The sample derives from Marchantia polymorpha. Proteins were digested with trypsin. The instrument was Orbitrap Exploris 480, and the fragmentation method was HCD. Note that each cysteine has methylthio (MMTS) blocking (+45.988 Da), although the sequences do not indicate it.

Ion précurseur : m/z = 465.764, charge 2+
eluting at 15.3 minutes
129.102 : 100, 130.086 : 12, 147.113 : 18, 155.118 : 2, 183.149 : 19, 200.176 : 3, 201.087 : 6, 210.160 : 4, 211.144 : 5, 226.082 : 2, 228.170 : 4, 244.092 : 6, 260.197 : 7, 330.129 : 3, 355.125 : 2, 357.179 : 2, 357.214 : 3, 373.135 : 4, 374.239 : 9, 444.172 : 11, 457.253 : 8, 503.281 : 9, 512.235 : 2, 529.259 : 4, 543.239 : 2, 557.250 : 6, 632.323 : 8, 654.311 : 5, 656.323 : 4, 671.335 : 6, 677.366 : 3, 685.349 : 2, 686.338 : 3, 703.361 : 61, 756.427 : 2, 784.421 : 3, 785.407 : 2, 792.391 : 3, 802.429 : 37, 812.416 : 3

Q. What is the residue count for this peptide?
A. Residues: 8.

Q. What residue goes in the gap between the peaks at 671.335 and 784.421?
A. Peak-to-peak difference 113.086; matches leucine or isoleucine (L/I), residue mass 113.084.

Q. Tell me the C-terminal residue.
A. K, that is, lysine.

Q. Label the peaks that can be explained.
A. y1-H2O 129.102; y1-NH3 130.086; y1 147.113; a2 200.176; AE internal 201.087; b2-H2O 210.160; b2-NH3 211.144; EN-H2O internal 226.082; b2 228.170; EN internal 244.092; y2 260.197; AEE internal 330.129; EEN-H2O internal 355.125; ENL internal 357.179; y3-NH3 357.214; EEN internal 373.135; y3 374.239; AEEN internal 444.172; precursor-NH3 2+ 457.253; y4 503.281; y5 632.323; b6-NH3 654.311; b6 671.335; y6-H2O 685.349; y6-NH3 686.338; y6 703.361; a7 756.427; b7 784.421; y7-NH3 785.407; y7 802.429

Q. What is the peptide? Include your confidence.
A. KVAEENLK
ID confidence: 0.99
Close rivals: none